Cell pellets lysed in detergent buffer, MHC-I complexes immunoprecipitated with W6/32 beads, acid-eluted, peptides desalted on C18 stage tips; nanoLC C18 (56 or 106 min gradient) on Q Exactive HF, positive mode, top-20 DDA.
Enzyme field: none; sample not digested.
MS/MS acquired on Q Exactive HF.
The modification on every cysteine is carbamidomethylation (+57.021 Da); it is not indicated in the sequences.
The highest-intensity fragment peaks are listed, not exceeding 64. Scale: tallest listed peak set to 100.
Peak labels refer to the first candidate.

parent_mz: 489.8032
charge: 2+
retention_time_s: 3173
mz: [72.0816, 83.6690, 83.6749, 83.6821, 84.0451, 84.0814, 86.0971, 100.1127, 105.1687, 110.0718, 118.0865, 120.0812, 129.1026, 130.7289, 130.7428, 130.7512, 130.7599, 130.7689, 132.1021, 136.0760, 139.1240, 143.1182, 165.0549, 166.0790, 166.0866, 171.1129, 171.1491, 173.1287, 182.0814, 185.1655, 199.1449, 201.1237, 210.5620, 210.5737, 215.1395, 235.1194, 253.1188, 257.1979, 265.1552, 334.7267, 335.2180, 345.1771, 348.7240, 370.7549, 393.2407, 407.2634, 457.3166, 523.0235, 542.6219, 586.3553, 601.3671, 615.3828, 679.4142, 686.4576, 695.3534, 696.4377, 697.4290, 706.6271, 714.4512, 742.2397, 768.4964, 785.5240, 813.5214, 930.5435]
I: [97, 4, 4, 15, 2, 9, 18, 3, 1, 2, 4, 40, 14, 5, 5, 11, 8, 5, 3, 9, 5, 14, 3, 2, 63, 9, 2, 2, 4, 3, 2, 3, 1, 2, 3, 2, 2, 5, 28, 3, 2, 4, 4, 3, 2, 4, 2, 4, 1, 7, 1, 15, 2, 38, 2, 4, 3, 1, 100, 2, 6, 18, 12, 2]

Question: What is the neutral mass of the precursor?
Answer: It is 977.592 Da, since (m/z − 1.00728) × 2 gives that value.

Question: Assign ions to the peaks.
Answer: y(1) (166.0866), y(2) (265.1552), b(2) (257.1979), b(4) (457.3166), b(6) (615.3828), b(7) (714.4512), b(8) (813.5214), b(8) 2+ (407.2634), b(7)-H2O (696.4377), b(7)-NH3 (697.4290), b(7)-H2O 2+ (348.7240), a(7) (686.4576), a(8) (785.5240), internal-AV-CO (143.1182), internal-AV (171.1129), internal-VV-CO (171.1491), internal-LS-CO (173.1287), internal-VV (199.1449), internal-LS (201.1237), internal-SSAV (345.1771), V immonium (72.0816), K-NH3 immonium (84.0814), L/I immonium (86.0971), F immonium (120.0812)

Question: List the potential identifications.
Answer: KKLSSAVVF (0.99)